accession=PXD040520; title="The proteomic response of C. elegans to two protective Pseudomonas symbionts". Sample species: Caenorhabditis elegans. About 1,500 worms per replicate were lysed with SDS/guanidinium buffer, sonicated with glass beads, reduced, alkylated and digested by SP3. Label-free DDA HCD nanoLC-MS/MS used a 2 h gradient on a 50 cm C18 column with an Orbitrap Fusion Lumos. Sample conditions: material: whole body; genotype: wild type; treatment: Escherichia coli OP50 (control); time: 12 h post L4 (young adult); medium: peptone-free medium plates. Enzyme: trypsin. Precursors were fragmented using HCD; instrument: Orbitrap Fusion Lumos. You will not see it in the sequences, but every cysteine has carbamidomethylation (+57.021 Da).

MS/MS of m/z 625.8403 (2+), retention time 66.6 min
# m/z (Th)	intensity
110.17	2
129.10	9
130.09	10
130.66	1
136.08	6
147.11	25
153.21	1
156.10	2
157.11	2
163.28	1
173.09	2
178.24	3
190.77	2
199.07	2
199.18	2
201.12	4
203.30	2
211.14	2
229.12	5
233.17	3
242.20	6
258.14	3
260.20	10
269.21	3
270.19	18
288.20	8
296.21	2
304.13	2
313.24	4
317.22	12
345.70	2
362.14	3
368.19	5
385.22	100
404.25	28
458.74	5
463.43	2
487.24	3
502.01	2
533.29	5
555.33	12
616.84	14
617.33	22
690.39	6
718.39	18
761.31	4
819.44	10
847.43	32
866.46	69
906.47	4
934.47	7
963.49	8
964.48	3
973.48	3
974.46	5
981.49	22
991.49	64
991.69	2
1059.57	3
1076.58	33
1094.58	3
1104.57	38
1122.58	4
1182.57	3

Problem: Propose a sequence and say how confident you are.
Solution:
- RLN[Deamidated]GLYESGLK (99%)

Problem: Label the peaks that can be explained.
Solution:
| m/z | ion |
|---|---|
| 129.10 | y1-H2O |
| 130.09 | y1-NH3 |
| 136.08 | Y immonium |
| 147.11 | y1 |
| 201.12 | internal LN[Deamidated]-CO |
| 229.12 | internal LN[Deamidated] |
| 242.20 | a2 |
| 258.14 | y5-H2O++ |
| 260.20 | y2 |
| 270.19 | b2 |
| 317.22 | y3 |
| 368.19 | b3-NH3 |
| 385.22 | b3 |
| 404.25 | y4 |
| 458.74 | b8-H2O++ |
| 487.24 | b9-H2O++ |
| 533.29 | y5 |
| 555.33 | b5 |
| 616.84 | precursor-H2O++ |
| 617.33 | precursor-NH3++ |
| 718.39 | b6 |
| 819.44 | a7 |
| 847.43 | b7 |
| 866.46 | y8 |
| 906.47 | a8 |
| 934.47 | b8 |
| 963.49 | a9 |
| 973.48 | b9-H2O |
| 974.46 | b9-NH3 |
| 981.49 | y9 |
| 991.49 | b9 |
| 1076.58 | a10 |
| 1094.58 | y10 |
| 1104.57 | b10 |

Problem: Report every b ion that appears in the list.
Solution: b2, b3, b5, b6, b7, b8, b9 and b10.